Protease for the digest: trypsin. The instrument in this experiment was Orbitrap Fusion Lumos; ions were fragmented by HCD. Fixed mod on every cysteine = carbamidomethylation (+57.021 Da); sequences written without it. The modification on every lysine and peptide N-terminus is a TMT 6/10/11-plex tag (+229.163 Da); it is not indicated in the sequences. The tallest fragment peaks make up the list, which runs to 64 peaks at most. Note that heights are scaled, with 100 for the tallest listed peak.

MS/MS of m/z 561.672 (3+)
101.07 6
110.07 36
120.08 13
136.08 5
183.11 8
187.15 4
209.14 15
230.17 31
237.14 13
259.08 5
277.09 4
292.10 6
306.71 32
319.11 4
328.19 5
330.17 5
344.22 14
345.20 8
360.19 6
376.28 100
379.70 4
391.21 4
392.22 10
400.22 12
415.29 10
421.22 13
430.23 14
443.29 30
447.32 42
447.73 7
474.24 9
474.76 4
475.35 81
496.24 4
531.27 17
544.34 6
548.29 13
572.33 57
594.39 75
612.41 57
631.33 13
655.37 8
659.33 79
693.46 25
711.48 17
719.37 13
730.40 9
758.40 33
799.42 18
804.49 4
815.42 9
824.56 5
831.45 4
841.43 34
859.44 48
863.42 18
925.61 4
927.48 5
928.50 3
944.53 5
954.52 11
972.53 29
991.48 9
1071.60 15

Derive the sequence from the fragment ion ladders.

A precursor at m/z 561.672 with charge 3+ means a neutral mass of 1681.994 Da.

y series, read from the C-terminus, beginning at water plus a proton (19.018):
y1 376.28: +357.26 = K(+229.16)
y2 475.35: +99.07 = V
y3 612.41: +137.06 = H
y4 711.48: +99.07 = V
y5 824.56: +113.08 = L/I
y6 925.61: +101.05 = T
Subtract the last y ion from the whole peptide (MH+): 757.39 = an open gap

In the b series, reading runs from the N-terminus and begins at a proton (1.007):
b1 345.20: +344.19 = D with the terminal +229.16
b2 474.24: +129.04 = E
b3 531.27: +57.03 = G
b4 659.33: +128.06 = Q
b5 758.40: +99.07 = V
b6 859.44: +101.04 = T
b7 972.53: +113.09 = L/I
b8 1071.60: +99.07 = V
Subtract the last b ion from the whole peptide (MH+, less water): 593.39 = an open gap

This spectrum was matched to DEGQVTLVHVK, which has a computed mass of 1681.977 Da. These steps cannot tell L from I.

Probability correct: 99%
Explained peaks:
y1: 376.28
y2: 475.35
y3: 612.41
y3^2: 306.71
y4: 711.48
y5: 824.56
y6: 925.61
b1: 345.20
b2: 474.24
b3: 531.27
b4: 659.33
b5: 758.40
b6: 859.44
b7: 972.53
b8: 1071.60
b6-H2O: 841.43
b7-H2O: 954.52
a4: 631.33
a5: 730.40
a6: 831.45
a7: 944.53
int VH-CO: 209.14
int VH: 237.14
immonium Q: 101.07
immonium H: 110.07
tag ion: 230.17